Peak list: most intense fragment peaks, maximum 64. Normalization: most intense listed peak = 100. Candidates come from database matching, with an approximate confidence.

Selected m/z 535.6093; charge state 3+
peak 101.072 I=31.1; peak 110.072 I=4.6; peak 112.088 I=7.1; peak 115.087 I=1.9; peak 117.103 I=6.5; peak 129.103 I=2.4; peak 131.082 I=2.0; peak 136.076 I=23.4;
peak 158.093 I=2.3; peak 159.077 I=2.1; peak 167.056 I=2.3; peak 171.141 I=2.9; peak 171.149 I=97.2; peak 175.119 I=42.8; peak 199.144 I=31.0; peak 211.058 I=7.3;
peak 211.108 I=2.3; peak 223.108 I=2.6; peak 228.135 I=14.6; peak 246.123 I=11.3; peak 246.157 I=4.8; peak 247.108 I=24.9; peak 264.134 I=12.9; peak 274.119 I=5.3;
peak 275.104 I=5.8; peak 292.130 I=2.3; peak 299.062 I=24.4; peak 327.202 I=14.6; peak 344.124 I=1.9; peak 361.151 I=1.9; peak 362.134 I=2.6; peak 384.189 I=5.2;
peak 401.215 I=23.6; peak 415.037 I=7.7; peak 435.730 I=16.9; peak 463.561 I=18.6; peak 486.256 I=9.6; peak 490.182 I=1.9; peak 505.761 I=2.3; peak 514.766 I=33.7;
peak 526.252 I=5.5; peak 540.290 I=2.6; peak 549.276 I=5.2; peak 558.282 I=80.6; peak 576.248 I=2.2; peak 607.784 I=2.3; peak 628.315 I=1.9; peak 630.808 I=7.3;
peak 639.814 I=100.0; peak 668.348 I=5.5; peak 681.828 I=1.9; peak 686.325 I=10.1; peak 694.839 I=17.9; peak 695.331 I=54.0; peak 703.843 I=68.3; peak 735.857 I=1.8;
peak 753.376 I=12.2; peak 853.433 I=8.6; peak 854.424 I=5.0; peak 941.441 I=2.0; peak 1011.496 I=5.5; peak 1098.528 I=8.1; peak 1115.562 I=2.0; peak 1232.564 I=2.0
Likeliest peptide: VVQYSGTGQQRPER (firm)
Mods: none
Calculated monoisotopic mass: 1603.8067 Da
Share of listed intensity explained: 81%
Backbone bonds with an ion: 9 of 13
Measured neutral mass: 1603.806 Da
Cleavage: one end was not made by the enzyme
Matched peaks: {"175.119": "y1", "401.215": "y3", "435.730": "y7++", "486.256": "y8++", "514.766": "y9++", "1115.562": "y10", "558.282": "y10++", "639.814": "y11++", "703.843": "y12++", "753.376": "y13++", "199.144": "b2", "327.202": "b3", "158.093": "y1-NH3", "384.189": "y3-NH3", "540.290": "y4-NH3", "668.348": "y5-NH3", "853.433": "y7-NH3", "1011.496": "y9-NH3", "505.761": "y9-H2O++", "1098.528": "y10-NH3", "549.276": "y10-H2O++", "630.808": "y11-H2O++", "694.839": "y12-H2O++", "695.331": "y12-NH3++", "171.149": "a2", "131.082": "int. GT-CO", "159.077": "int. GT", "228.135": "int. VQ", "264.134": "int. QY-CO", "292.130": "int. QY", "101.072": "immonium Q", "112.088": "immonium R-NH3", "136.076": "immonium Y"}

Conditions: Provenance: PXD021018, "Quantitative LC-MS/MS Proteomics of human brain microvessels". The origin of the sample is Homo sapiens. Sample conditions: material: brain microvessels; extract: tryptic peptides (FASP). The peptides come from proteins digested with trypsin. How were the spectra acquired? On Q Exactive HF, using HCD.